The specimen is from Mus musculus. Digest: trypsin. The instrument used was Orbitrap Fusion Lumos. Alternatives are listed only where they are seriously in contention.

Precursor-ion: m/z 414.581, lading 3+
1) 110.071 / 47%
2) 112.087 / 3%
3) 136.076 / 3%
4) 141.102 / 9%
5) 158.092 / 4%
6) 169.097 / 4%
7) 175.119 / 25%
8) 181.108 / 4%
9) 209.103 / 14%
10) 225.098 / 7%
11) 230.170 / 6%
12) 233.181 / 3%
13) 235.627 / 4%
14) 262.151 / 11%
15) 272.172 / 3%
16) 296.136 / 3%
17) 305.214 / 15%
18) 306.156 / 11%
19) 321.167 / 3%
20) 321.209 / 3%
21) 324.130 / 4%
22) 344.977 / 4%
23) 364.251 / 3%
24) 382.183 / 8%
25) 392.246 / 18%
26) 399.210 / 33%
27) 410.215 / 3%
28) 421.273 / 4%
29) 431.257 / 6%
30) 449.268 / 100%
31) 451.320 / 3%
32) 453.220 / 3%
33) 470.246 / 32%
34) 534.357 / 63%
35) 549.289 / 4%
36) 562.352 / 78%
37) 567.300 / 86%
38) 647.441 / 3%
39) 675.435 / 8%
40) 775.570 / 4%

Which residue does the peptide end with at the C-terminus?
Residue: arginine (R).

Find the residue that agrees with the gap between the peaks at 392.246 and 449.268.
For a gap of 57.022, the match is glycine (G), with residue mass 57.021.

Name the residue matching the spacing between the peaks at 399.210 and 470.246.
Measured gap 71.036 versus residue mass 71.037: a match to alanine (A).

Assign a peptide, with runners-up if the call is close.
(+304.21)-SGLLPAHSR (prob. 99%)

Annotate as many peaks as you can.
{"y1": 175.119, "y2": 262.151, "y3": 399.210, "y4": 470.246, "y4^2": 235.627, "y5": 567.300, "b1": 392.246, "b2": 449.268, "b3": 562.352, "b4": 675.435, "y1-17": 158.092, "y3-17": 382.183, "y4-17": 453.220, "y5-18": 549.289, "b2-18": 431.257, "a1": 364.251, "a2": 421.273, "a3": 534.357, "a4": 647.441, "int PA-28": 141.102, "int PA": 169.097, "int AH-28": 181.108, "int AH": 209.103, "int HS": 225.098, "int AHS": 296.136, "int PAH": 306.156, "imm H": 110.071, "imm R-17": 112.087, "tag ion": 305.214}

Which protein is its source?
Testis-expressed protein 2 (Tex2, Q6ZPJ0), residues 726 to 734.